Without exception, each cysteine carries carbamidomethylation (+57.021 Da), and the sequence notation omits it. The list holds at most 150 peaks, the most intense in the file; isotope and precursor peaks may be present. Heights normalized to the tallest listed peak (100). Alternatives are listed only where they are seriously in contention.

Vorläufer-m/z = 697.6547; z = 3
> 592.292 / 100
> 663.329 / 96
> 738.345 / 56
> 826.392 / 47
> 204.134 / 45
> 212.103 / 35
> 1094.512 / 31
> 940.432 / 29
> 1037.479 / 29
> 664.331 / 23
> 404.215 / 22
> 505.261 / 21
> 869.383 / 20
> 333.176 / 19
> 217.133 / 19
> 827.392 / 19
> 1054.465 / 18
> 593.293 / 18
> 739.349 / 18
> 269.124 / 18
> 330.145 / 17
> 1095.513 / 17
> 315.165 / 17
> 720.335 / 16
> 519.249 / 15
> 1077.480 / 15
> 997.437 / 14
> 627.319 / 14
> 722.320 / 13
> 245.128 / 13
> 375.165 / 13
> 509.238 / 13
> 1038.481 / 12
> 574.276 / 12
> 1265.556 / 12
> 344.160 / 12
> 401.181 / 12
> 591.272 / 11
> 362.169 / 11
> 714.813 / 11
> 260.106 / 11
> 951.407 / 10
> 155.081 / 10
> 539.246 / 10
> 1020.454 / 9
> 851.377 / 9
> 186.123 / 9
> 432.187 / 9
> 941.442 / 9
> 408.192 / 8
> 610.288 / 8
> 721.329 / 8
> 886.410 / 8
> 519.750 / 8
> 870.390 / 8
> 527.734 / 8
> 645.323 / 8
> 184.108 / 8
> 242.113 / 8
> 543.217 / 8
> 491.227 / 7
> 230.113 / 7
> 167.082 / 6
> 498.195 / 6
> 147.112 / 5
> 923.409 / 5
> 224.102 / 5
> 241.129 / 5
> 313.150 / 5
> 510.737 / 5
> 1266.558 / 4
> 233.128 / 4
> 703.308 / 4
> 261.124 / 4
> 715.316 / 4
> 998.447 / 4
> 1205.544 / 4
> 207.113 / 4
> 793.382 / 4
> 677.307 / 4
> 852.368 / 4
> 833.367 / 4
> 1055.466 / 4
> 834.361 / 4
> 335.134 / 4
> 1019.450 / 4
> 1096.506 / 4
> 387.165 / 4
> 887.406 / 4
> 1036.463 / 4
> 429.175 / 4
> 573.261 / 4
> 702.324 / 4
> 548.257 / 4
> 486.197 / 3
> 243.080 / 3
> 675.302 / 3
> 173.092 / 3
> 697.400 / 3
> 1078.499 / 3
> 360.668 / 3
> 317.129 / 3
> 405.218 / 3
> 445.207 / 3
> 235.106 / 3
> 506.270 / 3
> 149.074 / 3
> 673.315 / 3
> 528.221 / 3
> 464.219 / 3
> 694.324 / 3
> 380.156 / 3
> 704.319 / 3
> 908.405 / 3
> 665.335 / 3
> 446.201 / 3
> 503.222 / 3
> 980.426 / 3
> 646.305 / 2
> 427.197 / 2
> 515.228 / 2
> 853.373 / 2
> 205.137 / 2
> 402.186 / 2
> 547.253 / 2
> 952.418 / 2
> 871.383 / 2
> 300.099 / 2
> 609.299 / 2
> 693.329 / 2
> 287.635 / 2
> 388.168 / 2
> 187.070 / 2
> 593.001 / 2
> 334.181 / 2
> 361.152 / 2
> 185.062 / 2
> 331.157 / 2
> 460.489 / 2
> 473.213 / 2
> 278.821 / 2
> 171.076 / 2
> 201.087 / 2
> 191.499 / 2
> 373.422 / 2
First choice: FPYTTQMQGPNYASTAEGK - confident, 98%
Modified residues: none
Elemental formula: C92H135N23O31S
Calculated mass: 2089.9415 Da
Error: +0.4 ppm
Bond coverage: 17 of 18
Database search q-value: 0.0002
Residues whose order the peaks leave open: F1-P2
Fragment ions: y1 (147.112) | y2 (204.134) | y3 (333.176) | y4 (404.215) | y5 (505.261) | y6 (592.292) | y7 (663.329) | y8 (826.392) | y9 (940.432) | y10 (1037.479) | y10^2 (519.249) | y11 (1094.512) | y13^2 (677.307) | b2 (245.128) | b3 (408.192) | b4 (509.238) | b5 (610.288) | b6 (738.345) | b7 (869.383) | b8 (997.437) | b9 (1054.465) | b11 (1265.556) | y2-H2O (186.123) | y3-H2O (315.165) | y6-H2O (574.276) | y7-H2O (645.323) | y7-NH3 (646.305) | y9-NH3 (923.409) | y10-NH3 (1020.454) | y10-NH3^2 (510.737) | y11-NH3 (1077.480) | y11-NH3^2 (539.246) | y12-NH3 (1205.544) | b4-H2O (491.227) | b6-H2O (720.335) | b7-H2O (851.377) | b8-NH3 (980.426) | b9-H2O (1036.463) | a2 (217.133) | int. GP (155.081) | int. TA (173.092) | int. PN-CO (184.108) | int. EG (187.070) | int. AE (201.087) | int. YA-CO (207.113) | int. PN (212.103) | int. TQ (230.113) | int. PY-CO (233.128) | int. YA (235.106) | int. QM (260.106) | int. PY (261.124) | int. GPN (269.124) | int. MQG (317.129) | int. PYT-H2O (344.160) | int. TQM (361.152) | int. PYT (362.169) | int. PNY (375.165) | int. GPNY (432.187) | int. PNYA (446.201) | int. PYTTQ (591.272) | int. PYTTQM (722.320) | y2+i (205.137) | y3+i (334.181) | y4+i (405.218) | y10^2+i (519.750) | y6+i (593.293) | y7+i (664.331) | y7+2i (665.335) | b6+i (739.349) | y8+i (827.392) | b7+i (870.390) | y9+i (941.442) | b8+i (998.447) | y10+i (1038.481) | b9+i (1055.466) | y11+i (1095.513) | b11+i (1266.558)

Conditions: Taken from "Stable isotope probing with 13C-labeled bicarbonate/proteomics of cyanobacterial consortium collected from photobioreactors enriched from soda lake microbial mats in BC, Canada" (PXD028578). Sample from Phormidium sp. OSCR. Proteins were digested with trypsin. Recorded with HCD fragmentation (instrument: Q Exactive).